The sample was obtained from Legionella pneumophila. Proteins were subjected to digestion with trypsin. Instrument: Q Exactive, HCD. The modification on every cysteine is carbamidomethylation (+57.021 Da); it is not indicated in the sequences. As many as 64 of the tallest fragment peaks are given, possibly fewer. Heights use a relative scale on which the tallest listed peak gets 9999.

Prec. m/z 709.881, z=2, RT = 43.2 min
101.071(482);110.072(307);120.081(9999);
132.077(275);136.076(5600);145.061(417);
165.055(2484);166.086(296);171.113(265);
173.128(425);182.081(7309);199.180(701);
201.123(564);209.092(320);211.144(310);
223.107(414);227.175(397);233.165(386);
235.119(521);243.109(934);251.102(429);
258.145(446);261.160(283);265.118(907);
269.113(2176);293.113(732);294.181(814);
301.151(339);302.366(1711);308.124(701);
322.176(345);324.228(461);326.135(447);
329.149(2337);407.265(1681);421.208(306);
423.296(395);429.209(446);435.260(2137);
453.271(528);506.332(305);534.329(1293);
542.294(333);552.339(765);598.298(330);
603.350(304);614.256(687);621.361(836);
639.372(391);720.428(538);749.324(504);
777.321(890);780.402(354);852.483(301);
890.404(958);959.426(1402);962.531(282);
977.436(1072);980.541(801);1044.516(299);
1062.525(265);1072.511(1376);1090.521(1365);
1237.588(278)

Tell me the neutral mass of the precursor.
1417.747 Da, found by subtracting 1.00728 from the m/z and multiplying the difference by 2.

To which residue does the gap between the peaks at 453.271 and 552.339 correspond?
Gap 99.068: valine (V), residue mass 99.068.

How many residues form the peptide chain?
A total of 13 residues.

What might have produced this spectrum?
1. EPIIVSVNQLGSY (99%)

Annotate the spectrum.
ion	m/z
y1	182.081
y2	269.113
y3	326.135
b4	453.271
b5	552.339
b6	639.372
b8	852.483
b9	980.541
y2-H2O	251.102
y3-H2O	308.124
y4-H2O	421.208
b2-H2O	209.092
b3-H2O	322.176
b4-H2O	435.260
b5-H2O	534.329
b6-H2O	621.361
b7-H2O	720.428
b9-H2O	962.531
int LGS	258.145
int SVN	301.151
int PII	324.228
int PIIV	423.296
int SVNQ	429.209
immonium Q	101.071
immonium Y	136.076

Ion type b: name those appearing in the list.
b4, b5, b6, b8 and b9.